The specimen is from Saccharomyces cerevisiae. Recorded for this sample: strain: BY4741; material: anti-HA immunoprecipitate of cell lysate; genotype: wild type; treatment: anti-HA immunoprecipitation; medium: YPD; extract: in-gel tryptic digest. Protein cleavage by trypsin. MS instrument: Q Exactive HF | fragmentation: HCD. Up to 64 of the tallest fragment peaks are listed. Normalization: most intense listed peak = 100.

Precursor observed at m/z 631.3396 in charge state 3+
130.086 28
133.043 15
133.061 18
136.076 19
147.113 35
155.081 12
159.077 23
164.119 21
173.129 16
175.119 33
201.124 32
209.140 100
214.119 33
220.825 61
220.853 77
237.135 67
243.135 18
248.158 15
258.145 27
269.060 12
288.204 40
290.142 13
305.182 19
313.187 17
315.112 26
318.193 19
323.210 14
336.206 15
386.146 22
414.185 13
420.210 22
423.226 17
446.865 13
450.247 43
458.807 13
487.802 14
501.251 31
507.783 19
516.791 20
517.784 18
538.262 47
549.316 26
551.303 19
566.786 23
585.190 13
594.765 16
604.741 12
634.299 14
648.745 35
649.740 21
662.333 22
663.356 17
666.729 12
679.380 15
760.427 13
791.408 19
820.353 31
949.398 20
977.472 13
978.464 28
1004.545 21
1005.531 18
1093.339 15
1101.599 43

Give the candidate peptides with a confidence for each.
HVVNVQNPPKQEVFEK
Assignment confidence: very strong

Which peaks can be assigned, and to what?
209.140 → a2
237.135 → b2
1101.599 → y9
450.247 → b4
147.113 → y1
130.086 → y1-NH3
258.145 → y2-H2O
549.316 → b5
1004.545 → y8
318.193 → b3-H2O
551.303 → y9++
313.187 → int. VVN
423.226 → y3
336.206 → b3
679.380 → int. PPKQEV
323.210 → int. PPK

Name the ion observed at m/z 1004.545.
What appears at m/z 1004.545 is y8, namely the last 8 residues (PKQEVFEK), charge 1+.

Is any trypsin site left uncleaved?
Yes; the enzyme missed 1, after K10.